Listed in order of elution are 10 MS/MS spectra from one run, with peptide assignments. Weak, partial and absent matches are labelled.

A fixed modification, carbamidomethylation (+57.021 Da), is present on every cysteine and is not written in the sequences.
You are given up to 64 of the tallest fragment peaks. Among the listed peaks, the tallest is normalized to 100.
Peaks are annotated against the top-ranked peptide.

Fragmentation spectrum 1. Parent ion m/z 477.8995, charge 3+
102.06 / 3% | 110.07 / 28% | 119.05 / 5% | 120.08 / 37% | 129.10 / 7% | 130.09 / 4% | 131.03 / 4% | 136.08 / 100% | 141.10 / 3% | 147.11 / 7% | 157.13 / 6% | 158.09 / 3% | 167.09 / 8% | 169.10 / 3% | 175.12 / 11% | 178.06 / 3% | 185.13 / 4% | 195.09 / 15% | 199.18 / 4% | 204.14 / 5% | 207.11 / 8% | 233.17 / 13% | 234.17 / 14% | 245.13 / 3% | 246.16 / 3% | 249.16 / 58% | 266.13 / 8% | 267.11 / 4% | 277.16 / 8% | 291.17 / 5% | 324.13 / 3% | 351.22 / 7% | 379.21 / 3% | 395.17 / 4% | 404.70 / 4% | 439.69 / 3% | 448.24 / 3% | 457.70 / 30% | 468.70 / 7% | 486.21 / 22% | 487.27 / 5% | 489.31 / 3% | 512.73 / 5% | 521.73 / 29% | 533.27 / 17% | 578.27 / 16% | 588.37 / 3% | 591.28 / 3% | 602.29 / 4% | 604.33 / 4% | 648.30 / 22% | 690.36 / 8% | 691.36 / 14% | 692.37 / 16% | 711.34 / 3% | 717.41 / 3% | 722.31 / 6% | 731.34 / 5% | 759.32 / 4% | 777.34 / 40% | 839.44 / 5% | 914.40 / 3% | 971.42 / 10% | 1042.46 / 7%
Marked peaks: imm. Y (136.08), a2 (249.16), y7 (777.34), y8^2 (457.70), y10^2 (521.73), imm. H (110.07), y6 (648.30), y9^2 (486.21), y5 (533.27), y11^2 (578.27), GH internal (195.09), y1 (175.12), y9 (971.42), GH-CO internal (167.09), AGH internal (266.13), b2 (277.16), y10 (1042.46), IA-CO internal (157.13), y10-H2O^2 (512.73), y7-H2O (759.32), HE internal (267.11), IA internal (185.13), AGHE internal (395.17), y8 (914.40), IAGH internal (379.21), y1-NH3 (158.09), GHE internal (324.13), y2-NH3 (245.13), imm. E (102.06)
First choice: YIIAGHEDGS(fo)VSR (moderate, 75%); else YIIAGHEDGSVS(fo)R (very low, 10%); else none of these (very low, 15%)

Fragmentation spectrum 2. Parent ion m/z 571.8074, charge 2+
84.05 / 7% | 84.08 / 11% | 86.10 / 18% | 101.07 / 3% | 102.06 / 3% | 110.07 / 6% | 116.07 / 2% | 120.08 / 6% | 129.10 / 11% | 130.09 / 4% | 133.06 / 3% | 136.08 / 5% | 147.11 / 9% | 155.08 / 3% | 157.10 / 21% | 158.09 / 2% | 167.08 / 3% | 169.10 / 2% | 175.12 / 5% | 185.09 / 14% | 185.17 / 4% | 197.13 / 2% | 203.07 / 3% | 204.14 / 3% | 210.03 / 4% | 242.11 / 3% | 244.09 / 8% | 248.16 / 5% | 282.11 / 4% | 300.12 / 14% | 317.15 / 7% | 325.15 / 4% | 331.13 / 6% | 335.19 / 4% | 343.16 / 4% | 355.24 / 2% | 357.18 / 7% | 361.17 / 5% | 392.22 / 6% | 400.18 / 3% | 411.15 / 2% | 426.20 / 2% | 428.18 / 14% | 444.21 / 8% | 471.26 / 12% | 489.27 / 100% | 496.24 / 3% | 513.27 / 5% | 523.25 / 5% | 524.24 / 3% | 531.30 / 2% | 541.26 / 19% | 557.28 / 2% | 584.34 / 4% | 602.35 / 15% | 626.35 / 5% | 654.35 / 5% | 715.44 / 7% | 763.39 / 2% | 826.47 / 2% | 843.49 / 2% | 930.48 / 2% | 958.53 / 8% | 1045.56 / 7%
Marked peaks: y5 (489.27), a2 (157.10), b5 (541.26), imm. L/I (86.10), y6 (602.35), b4 (428.18), b2 (185.09), b3 (300.12), y5-H2O (471.26), y1-H2O (129.10), imm. K-NH3 (84.08), y1 (147.11), DQ internal (244.09), y9 (958.53), SDQL internal (444.21), y10 (1045.56), DQL internal (357.18), imm. Q-NH3 (84.05), y7 (715.44), y4 (392.22), SDQ internal (331.13), b6 (654.35), a5 (513.27), y2 (248.16), a6 (626.35), b5-H2O (523.25), b3-H2O (282.11), y3 (335.19), y1-NH3 (130.09), PGST internal (343.16), y6-H2O (584.34), PG internal (155.08), PGS internal (242.11), b5-NH3 (524.24), imm. Q (101.07), b2-H2O (167.08), a4 (400.18), SD internal (203.07), y8 (843.49), y8-NH3 (826.47), b4-NH3 (411.15), QLI internal (355.24)
First choice: PSDQLIPGSTK (very high, 99%)

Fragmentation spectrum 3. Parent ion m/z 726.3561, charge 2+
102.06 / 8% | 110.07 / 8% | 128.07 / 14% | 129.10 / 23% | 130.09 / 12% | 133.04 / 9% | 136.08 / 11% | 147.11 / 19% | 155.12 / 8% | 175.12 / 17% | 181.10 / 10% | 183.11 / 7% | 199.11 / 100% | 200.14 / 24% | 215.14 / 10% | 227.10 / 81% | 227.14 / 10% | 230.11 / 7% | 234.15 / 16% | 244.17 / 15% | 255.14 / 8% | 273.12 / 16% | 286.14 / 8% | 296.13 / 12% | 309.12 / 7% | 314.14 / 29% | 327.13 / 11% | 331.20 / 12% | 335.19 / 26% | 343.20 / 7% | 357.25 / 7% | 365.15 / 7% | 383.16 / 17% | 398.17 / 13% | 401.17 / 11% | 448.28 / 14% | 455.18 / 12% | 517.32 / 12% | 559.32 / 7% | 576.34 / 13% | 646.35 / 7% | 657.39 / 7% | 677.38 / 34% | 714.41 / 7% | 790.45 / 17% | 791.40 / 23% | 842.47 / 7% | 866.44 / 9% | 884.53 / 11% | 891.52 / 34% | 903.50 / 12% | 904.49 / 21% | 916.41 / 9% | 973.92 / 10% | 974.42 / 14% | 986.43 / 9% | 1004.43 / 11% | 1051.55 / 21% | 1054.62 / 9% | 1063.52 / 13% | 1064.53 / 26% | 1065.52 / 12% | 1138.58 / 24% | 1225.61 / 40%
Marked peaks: a2 (199.11), b2 (227.10), y11 (1225.61), y6 (677.38), y8 (891.52), b3 (314.14), y3 (335.19), y10 (1138.58), y1-H2O (129.10), y9 (1051.55), y1 (147.11), b4-H2O (383.16), y2 (234.15), a1 (128.07), y4 (448.28), y5 (576.34), b3-H2O (296.13), y1-NH3 (130.09), b9 (1004.43), b4 (401.17), TL internal (215.14), imm. C(cam) (133.04), b9-H2O (986.43), imm. E (102.06), a3 (286.14), LTQ internal (343.20), TQ internal (230.11)
First choice: (+26)-EASSCTLTQLTSK (high, 90%)

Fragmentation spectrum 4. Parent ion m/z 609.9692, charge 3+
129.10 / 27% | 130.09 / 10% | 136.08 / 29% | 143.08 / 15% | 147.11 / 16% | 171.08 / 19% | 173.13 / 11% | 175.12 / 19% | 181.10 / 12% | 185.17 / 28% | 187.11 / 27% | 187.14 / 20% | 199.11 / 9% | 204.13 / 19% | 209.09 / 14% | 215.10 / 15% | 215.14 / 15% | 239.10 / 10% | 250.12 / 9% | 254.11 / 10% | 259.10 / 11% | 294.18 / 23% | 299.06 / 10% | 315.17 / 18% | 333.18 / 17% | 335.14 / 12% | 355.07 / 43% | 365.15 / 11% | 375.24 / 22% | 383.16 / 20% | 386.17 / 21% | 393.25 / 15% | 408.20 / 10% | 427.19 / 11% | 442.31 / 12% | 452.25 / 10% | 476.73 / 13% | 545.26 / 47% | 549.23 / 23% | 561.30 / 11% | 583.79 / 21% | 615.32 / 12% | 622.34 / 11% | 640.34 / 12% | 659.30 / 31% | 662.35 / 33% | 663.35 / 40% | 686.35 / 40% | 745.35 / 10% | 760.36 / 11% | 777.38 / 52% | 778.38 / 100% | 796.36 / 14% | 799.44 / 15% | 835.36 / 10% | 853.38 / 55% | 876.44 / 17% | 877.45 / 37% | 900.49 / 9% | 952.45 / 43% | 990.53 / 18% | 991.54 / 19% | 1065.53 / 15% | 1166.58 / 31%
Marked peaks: y8 (853.38), y5 (545.26), y9 (952.45), y11 (1166.58), y6 (659.30), imm. Y (136.08), y1-H2O (129.10), a2 (187.11), b5 (549.23), b4 (386.17), y11^2 (583.79), y2 (204.13), y3-H2O (315.17), y3 (333.18), b8 (876.44), y1 (147.11), b2 (215.10), y10 (1065.53), y7 (796.36), y9^2 (476.73), GNY internal (335.14), y12^2 (640.34), y8^2 (427.19), SGN internal (259.10), y1-NH3 (130.09), b7-H2O (745.35), VGHN internal (408.20), b3-H2O (254.11)
First choice: (+26)-TSGNYITIVGHNPDEGK (high, 85%); else none of these (very low, 15%)

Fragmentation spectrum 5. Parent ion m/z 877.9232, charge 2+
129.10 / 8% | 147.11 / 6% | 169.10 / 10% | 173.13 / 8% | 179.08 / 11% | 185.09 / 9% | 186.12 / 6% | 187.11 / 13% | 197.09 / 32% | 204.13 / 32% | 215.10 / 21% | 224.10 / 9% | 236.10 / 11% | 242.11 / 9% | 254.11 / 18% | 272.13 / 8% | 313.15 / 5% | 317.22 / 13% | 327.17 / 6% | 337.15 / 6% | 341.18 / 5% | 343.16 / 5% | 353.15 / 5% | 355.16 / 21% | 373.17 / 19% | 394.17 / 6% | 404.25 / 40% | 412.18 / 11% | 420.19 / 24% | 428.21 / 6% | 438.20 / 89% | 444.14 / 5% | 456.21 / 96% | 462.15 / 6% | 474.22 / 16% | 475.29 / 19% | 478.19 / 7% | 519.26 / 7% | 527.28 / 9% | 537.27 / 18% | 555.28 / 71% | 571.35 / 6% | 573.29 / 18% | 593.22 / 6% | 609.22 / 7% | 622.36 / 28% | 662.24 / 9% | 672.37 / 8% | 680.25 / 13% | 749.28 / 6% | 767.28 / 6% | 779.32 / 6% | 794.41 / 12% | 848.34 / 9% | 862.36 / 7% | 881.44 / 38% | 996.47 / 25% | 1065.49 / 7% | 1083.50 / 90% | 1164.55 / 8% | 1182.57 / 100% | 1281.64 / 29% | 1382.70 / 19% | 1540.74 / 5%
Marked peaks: y12 (1182.57), b5-H2O (456.21), y11 (1083.50), b6-H2O (555.28), y4 (404.25), y9 (881.44), b2-H2O (197.09), y2 (204.13), y13 (1281.64), y6 (622.36), y10 (996.47), b2 (215.10), b4-H2O (355.16), y5 (475.29), y14 (1382.70), b4 (373.17), b3-H2O (254.11), b6 (573.29), b5 (474.22), a2 (187.11), y3 (317.22), y8 (794.41), y1-H2O (129.10), b3 (272.13), y12-H2O (1164.55), y11-H2O (1065.49), y1 (147.11), y2-H2O (186.12), y16 (1540.74)
First choice: (ac)-ATGTTVVSDSGDFASIGK (high, 85%); else none of these (very low, 15%)

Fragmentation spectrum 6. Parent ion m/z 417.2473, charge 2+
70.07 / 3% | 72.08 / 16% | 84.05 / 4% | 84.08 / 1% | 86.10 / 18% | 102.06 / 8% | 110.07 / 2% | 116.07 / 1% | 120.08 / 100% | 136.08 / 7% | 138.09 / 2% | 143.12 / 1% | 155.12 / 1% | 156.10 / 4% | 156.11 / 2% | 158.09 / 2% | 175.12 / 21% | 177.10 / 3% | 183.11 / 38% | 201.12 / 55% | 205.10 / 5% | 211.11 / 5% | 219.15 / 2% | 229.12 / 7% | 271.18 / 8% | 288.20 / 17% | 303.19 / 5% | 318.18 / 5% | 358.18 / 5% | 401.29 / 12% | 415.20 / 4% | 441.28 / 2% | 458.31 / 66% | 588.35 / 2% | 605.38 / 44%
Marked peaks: imm. F (120.08), y4 (458.31), a2 (201.12), y5 (605.38), y1 (175.12), imm. L/I (86.10), y2 (288.20), imm. V (72.08), y3 (401.29), y2-NH3 (271.18), a1 (102.06), b2 (229.12), FG internal (205.10), b3-H2O (358.18), FGL internal (318.18), b2-H2O (211.11), y5^2 (303.19), imm. E-H2O (84.05), b4-H2O (415.20), FG-CO internal (177.10), y5-NH3 (588.35), y4-NH3 (441.28), y1-NH3 (158.09)
First choice: EVFGLIR (very high, 99%)

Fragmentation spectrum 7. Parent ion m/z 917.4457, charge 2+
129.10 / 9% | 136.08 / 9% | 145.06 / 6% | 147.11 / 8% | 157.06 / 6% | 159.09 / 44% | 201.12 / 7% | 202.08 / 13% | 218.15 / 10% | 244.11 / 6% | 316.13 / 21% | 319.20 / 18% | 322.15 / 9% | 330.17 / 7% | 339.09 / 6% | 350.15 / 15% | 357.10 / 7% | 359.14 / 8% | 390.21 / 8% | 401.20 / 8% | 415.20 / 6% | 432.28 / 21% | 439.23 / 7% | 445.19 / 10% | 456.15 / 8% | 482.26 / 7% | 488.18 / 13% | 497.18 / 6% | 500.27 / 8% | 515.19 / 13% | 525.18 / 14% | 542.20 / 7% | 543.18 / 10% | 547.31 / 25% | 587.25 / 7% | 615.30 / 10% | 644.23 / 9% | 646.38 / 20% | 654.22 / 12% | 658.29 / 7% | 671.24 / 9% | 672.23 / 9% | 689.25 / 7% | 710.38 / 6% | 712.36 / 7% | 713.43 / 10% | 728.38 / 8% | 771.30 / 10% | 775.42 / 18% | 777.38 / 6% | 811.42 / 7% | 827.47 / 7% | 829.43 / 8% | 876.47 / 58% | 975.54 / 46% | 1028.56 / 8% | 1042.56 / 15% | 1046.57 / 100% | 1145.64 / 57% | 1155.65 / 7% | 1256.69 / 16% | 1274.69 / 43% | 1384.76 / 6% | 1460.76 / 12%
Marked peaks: y10 (1046.57), y8 (876.47), y11 (1145.64), y9 (975.54), imm. W (159.09), y12 (1274.69), y5 (547.31), WE internal (316.13), y4 (432.28), y6 (646.38), y3 (319.20), y7 (775.42), b2 (202.08), N(deam)GWE internal (488.18), y13 (1460.76), b5-NH3 (543.18), b7-NH3 (771.30), y2 (218.15), b6-H2O (671.24), b6-NH3 (672.23), y1-H2O (129.10), N(deam)GW internal (359.14), y10-H2O (1028.56), y1 (147.11), AVTE internal (401.20), b4-NH3 (357.10), b5-H2O (542.20), y2-NH3 (201.12), b6 (689.25), VTE internal (330.17), GW internal (244.11), WEV internal (415.20)
First choice: SNN(deam)GWEVAVTEVDLTAK (low, 55%); else none of these (low, 45%)

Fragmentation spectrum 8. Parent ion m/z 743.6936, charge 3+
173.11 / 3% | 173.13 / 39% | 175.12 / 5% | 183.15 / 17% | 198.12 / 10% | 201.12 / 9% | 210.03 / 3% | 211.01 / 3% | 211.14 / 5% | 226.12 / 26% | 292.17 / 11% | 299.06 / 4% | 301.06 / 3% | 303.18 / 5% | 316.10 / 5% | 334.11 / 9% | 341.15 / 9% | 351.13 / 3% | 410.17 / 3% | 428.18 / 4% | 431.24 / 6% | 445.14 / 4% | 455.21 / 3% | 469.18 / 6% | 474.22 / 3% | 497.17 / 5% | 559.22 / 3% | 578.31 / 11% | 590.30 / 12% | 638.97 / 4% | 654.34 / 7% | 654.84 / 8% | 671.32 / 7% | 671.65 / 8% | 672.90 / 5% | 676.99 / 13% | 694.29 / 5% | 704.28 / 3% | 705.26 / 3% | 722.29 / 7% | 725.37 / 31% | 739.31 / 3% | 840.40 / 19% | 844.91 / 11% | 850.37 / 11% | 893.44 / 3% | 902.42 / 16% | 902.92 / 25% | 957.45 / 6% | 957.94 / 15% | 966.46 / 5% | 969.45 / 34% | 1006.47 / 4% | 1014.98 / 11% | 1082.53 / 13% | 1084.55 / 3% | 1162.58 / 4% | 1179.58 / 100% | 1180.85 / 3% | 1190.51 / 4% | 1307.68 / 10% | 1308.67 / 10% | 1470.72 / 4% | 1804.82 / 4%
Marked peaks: y9 (1179.58), a2 (173.13), y7 (969.45), y5 (725.37), PQ internal (226.12), y14^2+i (902.92), y6 (840.40), LP-CO internal (183.15), y14^2 (902.42), y15-NH3^2 (957.94), y16^3 (676.99), y8 (1082.53), y9^2 (590.30), y16^2 (1014.98), y13^2 (844.91), y4 (578.31), YK internal (292.17), y10 (1307.68), PQ-CO internal (198.12), N(deam)SM internal (334.11), b2 (201.12), PQN(deam) internal (341.15), y10^2+i (654.84), y10^2 (654.34), y15-H2O^2 (957.45), y3 (431.24), N(deam)SM-H2O internal (316.10), LP internal (211.14), N(deam)SMY internal (497.17), y15^2 (966.46), y1 (175.12), y2 (303.18), PQN(deam)S internal (428.18), y16-NH3^2 (1006.47), PQN(deam)SM internal (559.22), PIED internal (455.21)
First choice: SLPQN(deam)SMYKPIEDFFQQR (very high, 99%)

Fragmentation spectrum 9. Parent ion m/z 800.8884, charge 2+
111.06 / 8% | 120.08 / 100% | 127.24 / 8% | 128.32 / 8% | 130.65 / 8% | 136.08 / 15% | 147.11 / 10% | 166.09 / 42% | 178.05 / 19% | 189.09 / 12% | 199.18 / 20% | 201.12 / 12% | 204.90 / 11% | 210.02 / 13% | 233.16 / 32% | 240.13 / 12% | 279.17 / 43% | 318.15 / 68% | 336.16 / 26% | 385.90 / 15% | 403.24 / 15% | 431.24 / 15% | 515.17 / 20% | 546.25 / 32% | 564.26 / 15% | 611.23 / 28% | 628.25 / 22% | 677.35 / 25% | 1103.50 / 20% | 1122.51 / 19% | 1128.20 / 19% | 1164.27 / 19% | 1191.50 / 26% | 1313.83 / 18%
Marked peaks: imm. F (120.08), b3-H2O (318.15), y2 (279.17), y1 (166.09), b5-H2O (546.25), b3 (336.16), b12-H2O (1191.50), b6 (677.35), b5 (564.26), b2 (189.09), SL internal (201.12)
First choice: STFLDLGCGNGSLLF (very high, 99%)

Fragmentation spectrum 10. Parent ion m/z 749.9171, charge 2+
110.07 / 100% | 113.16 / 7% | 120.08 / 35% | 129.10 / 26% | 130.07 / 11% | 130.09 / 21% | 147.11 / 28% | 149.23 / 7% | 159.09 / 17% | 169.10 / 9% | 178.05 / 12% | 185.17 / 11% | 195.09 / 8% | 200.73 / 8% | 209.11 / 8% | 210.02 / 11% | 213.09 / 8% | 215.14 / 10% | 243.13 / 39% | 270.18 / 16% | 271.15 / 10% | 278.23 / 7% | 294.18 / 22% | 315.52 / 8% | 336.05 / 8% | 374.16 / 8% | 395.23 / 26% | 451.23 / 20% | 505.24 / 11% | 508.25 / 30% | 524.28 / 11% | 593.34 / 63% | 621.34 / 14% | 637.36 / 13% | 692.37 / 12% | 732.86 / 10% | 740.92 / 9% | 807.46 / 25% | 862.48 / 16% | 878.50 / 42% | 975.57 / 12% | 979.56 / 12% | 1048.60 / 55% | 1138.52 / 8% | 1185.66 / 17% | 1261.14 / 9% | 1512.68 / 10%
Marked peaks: imm. H (110.07), y11^2 (593.34), y10 (1048.60), y8 (878.50), b2 (243.13), imm. F (120.08), b5 (508.25), y1 (147.11), y3 (395.23), y1-H2O (129.10), y7 (807.46), y2 (294.18), y1-NH3 (130.09), b4 (451.23), y11 (1185.66), b9 (862.48), b6 (621.34), y5 (637.36), b7 (692.37), b10 (975.57), y4 (524.28), a2 (215.14), prec-H2O^2 (740.92), HG internal (195.09), AH internal (209.11)
First choice: T(fo)IAHGLAGLLETFK (moderate, 75%); else (fo)-TIAHGLAGLLETFK (very low, 15%)

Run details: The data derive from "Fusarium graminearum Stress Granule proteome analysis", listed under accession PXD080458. The sample material stems from Fusarium graminearum. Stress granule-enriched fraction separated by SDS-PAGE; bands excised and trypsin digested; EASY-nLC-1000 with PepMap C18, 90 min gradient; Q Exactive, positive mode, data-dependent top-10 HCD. Digestion enzyme: trypsin. The measurements were made on Q Exactive.